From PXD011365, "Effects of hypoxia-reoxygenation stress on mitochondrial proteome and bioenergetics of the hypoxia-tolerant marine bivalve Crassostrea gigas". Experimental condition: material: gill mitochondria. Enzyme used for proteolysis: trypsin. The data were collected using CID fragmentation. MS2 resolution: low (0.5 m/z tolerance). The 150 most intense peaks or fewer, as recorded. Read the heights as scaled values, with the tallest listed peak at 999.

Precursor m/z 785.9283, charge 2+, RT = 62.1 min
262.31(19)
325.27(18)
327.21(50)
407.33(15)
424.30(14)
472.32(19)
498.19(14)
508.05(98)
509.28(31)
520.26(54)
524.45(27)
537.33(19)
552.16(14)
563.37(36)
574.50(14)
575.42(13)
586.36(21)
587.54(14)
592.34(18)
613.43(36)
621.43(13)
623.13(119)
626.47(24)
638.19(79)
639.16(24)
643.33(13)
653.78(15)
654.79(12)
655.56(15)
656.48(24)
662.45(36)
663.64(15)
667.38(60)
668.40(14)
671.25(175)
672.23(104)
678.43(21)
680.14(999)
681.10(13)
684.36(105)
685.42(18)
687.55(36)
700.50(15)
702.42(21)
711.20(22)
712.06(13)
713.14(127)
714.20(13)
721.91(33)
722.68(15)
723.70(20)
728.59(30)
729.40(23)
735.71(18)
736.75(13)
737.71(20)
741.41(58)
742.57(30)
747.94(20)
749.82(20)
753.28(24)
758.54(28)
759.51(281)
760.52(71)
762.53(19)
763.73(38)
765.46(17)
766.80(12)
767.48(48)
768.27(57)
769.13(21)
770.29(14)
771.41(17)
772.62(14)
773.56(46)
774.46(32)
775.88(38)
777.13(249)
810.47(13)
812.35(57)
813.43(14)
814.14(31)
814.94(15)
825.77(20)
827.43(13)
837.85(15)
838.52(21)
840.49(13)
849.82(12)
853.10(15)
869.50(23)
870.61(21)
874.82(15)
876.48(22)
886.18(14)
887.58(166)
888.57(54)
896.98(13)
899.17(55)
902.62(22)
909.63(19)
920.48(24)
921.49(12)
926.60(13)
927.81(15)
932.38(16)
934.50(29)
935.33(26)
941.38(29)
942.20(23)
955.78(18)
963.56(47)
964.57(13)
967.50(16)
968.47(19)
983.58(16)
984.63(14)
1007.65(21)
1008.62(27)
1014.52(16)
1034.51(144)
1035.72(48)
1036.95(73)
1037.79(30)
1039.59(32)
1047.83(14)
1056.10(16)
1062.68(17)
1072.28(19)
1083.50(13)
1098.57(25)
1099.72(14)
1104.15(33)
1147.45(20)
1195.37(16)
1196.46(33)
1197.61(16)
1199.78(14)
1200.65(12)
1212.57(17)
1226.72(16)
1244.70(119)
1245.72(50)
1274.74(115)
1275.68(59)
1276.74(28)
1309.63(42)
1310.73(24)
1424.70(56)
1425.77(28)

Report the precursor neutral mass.
M = (m/z − 1.00728) × 2 = 1569.842 Da.

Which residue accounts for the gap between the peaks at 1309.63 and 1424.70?
It works out to 115.07, which fits aspartate (D) (residue mass 115.03).

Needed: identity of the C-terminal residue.
Lysine (K)

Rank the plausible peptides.
#1 PDNPLFKPSSLLDK | secure, 99%

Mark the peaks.
662.45 [y6], 759.51 [y7], 887.58 [y8], 1034.51 [y9], 1244.70 [y11], 623.13 [y11²⁺], 680.14 [y12²⁺], 327.21 [b3], 684.36 [b6], 812.35 [b7], 1196.46 [b11], 1309.63 [b12], 1424.70 [b13], 713.14 [b13²⁺], 741.41 [y7-H2O], 869.50 [y8-H2O], 520.26 [b5-NH3], 667.38 [b6-NH3], 777.13 [precursor-H2O²⁺], 663.64 [y6 13C], 668.40 [b6-NH3 13C], 685.42 [b6 13C], 742.57 [y7-H2O 13C], 760.52 [y7 13C], 813.43 [b7 13C], 888.57 [y8 13C], 1197.61 [b11 13C], 1245.72 [y11 13C], 1310.73 [b12 13C], 1425.77 [b13 13C]